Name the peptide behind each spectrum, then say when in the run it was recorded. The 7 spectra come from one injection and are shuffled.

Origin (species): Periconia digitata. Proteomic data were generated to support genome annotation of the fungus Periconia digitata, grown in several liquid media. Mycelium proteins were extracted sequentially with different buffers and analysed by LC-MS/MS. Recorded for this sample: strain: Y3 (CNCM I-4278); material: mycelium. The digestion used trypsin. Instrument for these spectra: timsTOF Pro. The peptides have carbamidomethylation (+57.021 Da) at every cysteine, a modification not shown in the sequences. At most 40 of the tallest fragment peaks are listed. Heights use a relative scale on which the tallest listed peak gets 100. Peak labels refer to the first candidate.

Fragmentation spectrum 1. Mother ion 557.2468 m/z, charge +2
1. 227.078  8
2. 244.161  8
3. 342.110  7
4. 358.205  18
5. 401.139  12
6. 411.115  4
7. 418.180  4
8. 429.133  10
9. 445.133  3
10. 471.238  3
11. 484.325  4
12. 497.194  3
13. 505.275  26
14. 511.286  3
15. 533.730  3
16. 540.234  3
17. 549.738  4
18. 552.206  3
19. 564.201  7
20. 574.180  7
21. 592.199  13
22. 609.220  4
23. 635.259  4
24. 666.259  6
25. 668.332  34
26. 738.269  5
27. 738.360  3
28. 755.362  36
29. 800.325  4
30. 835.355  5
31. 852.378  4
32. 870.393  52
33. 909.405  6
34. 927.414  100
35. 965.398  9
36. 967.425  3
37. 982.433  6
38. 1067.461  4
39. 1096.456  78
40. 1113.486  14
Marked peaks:
244.16 y2
358.21 y3
505.28 y4
609.22 b5
668.33 y5
738.27 b6-H2O
755.36 y6
852.38 y7-H2O
870.39 y7
909.41 y8-H2O
927.41 y8
1113.49 prec
Sequence: WGDSYFNPK - 99%
tR = 24.2 min

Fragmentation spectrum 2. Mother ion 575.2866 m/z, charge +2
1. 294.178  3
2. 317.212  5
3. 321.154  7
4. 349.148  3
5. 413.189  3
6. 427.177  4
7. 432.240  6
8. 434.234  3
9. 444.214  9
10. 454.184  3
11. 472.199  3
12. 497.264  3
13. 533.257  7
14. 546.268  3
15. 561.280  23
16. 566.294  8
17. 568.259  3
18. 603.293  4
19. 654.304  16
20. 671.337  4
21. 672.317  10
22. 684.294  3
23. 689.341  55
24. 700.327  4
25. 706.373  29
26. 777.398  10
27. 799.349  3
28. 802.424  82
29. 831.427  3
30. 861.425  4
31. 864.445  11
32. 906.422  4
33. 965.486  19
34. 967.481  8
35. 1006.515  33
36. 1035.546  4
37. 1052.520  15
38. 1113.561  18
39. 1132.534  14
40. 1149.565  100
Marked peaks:
294.18 y2
444.21 b5
566.29 prec-H2O(2+)
689.34 y6-NH3
706.37 y6
777.40 y7
864.45 y8
965.49 y9
1052.52 y10
1149.57 prec
Sequence: PSTSAPLSDFK - 99%
tR = 20.3 min

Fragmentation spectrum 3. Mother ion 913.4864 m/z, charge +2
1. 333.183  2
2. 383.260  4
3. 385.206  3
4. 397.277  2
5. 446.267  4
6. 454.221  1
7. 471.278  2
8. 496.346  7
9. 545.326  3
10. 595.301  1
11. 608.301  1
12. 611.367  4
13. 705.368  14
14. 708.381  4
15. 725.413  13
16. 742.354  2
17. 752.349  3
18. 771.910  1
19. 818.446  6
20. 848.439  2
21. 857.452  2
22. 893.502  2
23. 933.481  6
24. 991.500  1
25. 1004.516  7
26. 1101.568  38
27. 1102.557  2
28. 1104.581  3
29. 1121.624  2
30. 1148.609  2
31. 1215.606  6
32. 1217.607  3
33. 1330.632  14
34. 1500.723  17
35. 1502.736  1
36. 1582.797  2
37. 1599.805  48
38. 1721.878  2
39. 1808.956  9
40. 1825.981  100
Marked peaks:
333.18 y3
383.26 b4
385.21 internal VGID
446.27 y4
496.35 b5
545.33 y5
608.30 y11(2+)
611.37 b6
705.37 y6
708.38 b7-NH3
725.41 b7
742.35 y14-NH3(2+)
818.45 y7
848.44 y16-NH3(2+)
893.50 b9
933.48 y8
991.50 b10-NH3
1004.52 y9
1101.57 y10
1104.58 b11-NH3
1121.62 b11
1215.61 y11
1330.63 y12
1500.72 y14
1582.80 y15-NH3
1599.81 y15
1825.98 prec
Sequence: IIVGIDNPADICVISAR - 99%
tR = 35.8 min

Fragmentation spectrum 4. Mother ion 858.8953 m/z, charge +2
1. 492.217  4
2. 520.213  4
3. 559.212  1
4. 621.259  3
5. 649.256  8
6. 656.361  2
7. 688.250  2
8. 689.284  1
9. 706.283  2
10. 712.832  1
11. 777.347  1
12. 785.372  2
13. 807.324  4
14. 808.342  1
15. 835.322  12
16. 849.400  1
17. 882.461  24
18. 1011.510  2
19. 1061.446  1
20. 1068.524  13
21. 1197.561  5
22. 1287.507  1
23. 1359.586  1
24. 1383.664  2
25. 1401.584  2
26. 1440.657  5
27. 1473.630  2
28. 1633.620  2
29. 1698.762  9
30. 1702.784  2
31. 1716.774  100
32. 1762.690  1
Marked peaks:
520.21 b4
621.26 a5
649.26 b5
656.36 y6
706.28 b6
785.37 y14(2+)
807.32 a7
835.32 b7
882.46 y8
1011.51 y9
1068.52 y10
1197.56 y11
1359.59 b12
1383.66 y12
1440.66 y13
1473.63 b13
1716.77 prec
Sequence: FEGWEGEPEGQLNPK - 99%
tR = 27.0 min

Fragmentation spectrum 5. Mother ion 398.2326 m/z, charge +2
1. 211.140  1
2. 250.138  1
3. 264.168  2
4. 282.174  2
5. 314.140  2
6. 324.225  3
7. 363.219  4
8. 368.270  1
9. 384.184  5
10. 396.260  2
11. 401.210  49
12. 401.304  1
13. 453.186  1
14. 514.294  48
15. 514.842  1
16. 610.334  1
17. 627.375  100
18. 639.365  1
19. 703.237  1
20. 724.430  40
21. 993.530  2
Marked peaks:
264.17 b3-H2O
384.18 y3-NH3
401.21 y3
514.29 y4
627.38 y5
724.43 y6
Sequence: APLIPER - 98%
tR = 15.5 min

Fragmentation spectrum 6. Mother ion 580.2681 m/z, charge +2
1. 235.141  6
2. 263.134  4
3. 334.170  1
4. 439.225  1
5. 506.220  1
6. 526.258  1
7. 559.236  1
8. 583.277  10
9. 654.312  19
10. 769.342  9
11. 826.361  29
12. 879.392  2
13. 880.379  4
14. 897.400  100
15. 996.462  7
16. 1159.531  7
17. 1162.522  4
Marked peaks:
235.14 a2
263.13 b2
334.17 b3
439.23 y3
506.22 b5
526.26 y4
583.28 y5
654.31 y6
769.34 y7
826.36 y8
879.39 y9-H2O
880.38 y9-NH3
897.40 y9
996.46 y10
1159.53 prec
Sequence: YVAGDAGSYTR - 99%
tR = 11.6 min

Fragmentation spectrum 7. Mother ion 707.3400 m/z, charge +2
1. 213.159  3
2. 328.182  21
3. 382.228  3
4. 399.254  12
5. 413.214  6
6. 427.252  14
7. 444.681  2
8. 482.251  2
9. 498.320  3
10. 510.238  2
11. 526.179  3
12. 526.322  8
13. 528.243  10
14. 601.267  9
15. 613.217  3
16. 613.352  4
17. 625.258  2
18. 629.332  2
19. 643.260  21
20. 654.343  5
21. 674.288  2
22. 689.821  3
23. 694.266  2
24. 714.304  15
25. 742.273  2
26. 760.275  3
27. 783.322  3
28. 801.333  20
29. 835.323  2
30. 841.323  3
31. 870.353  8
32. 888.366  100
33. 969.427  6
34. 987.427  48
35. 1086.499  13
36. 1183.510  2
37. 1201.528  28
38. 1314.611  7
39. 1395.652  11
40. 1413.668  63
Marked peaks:
213.16 b2
328.18 b3
413.21 y3
427.25 b4
444.68 y8(2+)
526.32 b5
528.24 y4
601.27 y11(2+)
613.35 b6
625.26 y5-H2O
643.26 y5
714.30 y6
783.32 y7-H2O
801.33 y7
870.35 y8-H2O
888.37 y8
969.43 y9-H2O
987.43 y9
1086.50 y10
1183.51 y11-H2O
1201.53 y11
1314.61 y12
Sequence: VIDVVSSAN[+0.9840]DHEK - 99%
tR = 14.4 min